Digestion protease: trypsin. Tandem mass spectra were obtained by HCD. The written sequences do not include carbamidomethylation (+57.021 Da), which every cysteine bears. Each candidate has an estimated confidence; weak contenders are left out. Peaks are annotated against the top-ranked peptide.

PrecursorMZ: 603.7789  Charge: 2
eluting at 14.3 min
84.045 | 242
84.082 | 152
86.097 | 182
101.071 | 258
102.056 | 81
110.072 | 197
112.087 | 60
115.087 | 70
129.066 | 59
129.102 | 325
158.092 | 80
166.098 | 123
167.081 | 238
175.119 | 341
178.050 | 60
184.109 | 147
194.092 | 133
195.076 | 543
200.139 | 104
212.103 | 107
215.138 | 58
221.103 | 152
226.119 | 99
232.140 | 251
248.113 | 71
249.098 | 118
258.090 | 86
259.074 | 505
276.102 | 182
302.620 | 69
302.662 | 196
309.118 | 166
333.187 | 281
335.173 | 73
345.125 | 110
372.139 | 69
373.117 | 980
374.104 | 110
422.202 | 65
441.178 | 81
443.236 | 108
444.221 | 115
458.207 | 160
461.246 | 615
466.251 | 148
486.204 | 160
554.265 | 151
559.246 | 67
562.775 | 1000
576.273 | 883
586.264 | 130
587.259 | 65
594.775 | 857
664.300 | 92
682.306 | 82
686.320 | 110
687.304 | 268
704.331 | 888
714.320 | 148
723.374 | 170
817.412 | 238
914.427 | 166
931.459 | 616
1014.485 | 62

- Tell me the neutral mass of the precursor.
  In daltons, 1205.543, from (m/z − 1.00728) × 2.

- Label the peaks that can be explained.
  - immonium Q-NH3, 84.045
- immonium L/I, 86.097
- a1, 101.071
- immonium R-NH3, 112.087
- y1-NH3, 158.092
- y1, 175.119
- b2-CH4SO, 212.103
- y2, 232.140
- b2-H2O, 258.090
- b2-NH3, 259.074
- b2, 276.102
- y3, 333.187
- b3-NH3, 373.117
- y4-H2O, 443.236
- y4-NH3, 444.221
- y4, 461.246
- b4-NH3, 486.204
- y5-NH3, 559.246
- y5, 576.273
- precursor-H2O^2+, 594.775
- y6-H2O, 686.320
- y6-NH3, 687.304
- y6, 704.331
- y7, 817.412
- y8-NH3, 914.427
- y8, 931.459

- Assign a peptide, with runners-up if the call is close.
  QM[Oxidation]NLQDQTGR
ID confidence: 99%
Could also be: -

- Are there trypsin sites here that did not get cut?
  No site was missed.

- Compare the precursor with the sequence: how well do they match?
  Taking 603.7802 as the calculated m/z, the error equals -2.2 ppm.

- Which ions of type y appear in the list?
  y1, y2, y3, y4, y5, y6, y7 and y8.